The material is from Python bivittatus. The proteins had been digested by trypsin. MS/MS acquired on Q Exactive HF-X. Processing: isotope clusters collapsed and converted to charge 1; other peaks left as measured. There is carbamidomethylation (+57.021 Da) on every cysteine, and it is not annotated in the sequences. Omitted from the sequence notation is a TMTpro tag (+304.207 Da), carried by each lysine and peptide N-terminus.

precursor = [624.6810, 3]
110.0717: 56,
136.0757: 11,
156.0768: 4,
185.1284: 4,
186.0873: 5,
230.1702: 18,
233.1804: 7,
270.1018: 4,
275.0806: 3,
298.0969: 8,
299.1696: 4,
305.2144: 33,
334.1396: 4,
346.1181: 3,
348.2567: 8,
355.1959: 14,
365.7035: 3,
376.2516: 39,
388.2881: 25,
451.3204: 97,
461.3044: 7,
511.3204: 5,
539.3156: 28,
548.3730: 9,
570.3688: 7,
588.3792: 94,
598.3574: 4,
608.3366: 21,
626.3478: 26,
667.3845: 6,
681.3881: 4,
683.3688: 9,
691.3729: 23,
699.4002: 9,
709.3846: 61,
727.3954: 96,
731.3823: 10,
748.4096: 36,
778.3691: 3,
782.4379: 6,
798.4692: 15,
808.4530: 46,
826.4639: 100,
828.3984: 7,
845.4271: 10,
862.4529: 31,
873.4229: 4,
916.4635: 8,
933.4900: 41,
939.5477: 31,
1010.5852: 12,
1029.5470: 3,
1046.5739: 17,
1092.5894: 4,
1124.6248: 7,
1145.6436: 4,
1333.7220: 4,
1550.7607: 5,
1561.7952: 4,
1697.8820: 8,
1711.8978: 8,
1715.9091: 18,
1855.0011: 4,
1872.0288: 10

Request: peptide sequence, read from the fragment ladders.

Converting the precursor at m/z 624.6810 (3+) to neutral mass gives 1871.021 Da.

y ions in order from the C-terminus, measured from water plus a proton (19.018):
y1 451.3204: +432.3026 = K(+304.21)
y2 588.3792: +137.0588 = H
y3 748.4096: +160.0304 = C(+57.02)
y4 862.4529: +114.0433 = N
y5 933.4900: +71.0371 = A
y6 1046.5739: +113.0839 = L/I
y7 1145.6436: +99.0697 = V
y9 1333.7220: +188.0784 = a gap that fits G + M, or S + T (order open)
Final y -> MH+: 538.31 = a gap that fits A + Y, or F + S, or H + P, after taking off the terminal +304.21 (order open)

b fragments, read from the N-terminus, starting with one proton (1.007):
b1 376.2516: +375.2443 = A with the terminal +304.21
b2 539.3156: +163.0640 = Y
b3 626.3478: +87.0322 = S
b4 727.3954: +101.0476 = T
b5 826.4639: +99.0685 = V
b6 939.5477: +113.0838 = L/I
b7 1010.5852: +71.0375 = A
b8 1124.6248: +114.0396 = N
Mass difference, last b ion to MH+ minus H2O: 729.39 = an unresolved gap

We match the spectrum to AYSTVIANCHK, calculated mass 1871.022 Da. The steps do not tell L from I, so the letters chosen there are not shown by the ladders.

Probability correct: 99%
Annotation:
mz,ion
826.4639,b5
451.3204,y1
727.3954,b4
588.3792,y2
709.3846,b4-H2O
110.0717,imm H
808.4530,b5-H2O
933.4900,y5
376.2516,b1
748.4096,y3
305.2144,tag ion
939.5477,b6
862.4529,y4
539.3156,b2
626.3478,b3
608.3366,b3-H2O
1046.5739,y6
798.4692,a5
1010.5852,b7
136.0757,imm Y
731.3823,y3-NH3
1872.0288,prec
845.4271,y4-NH3
699.4002,a4
348.2567,a1
916.4635,y5-NH3
298.0969,internal CH
1124.6248,b8
570.3688,y2-H2O
511.3204,a2
186.0873,internal AN
1145.6436,y7
1333.7220,y9
185.1284,internal IA
270.1018,internal CH-CO
598.3574,a3
299.1696,internal IAN
346.1181,internal ANC
275.0806,internal NC
1029.5470,y6-NH3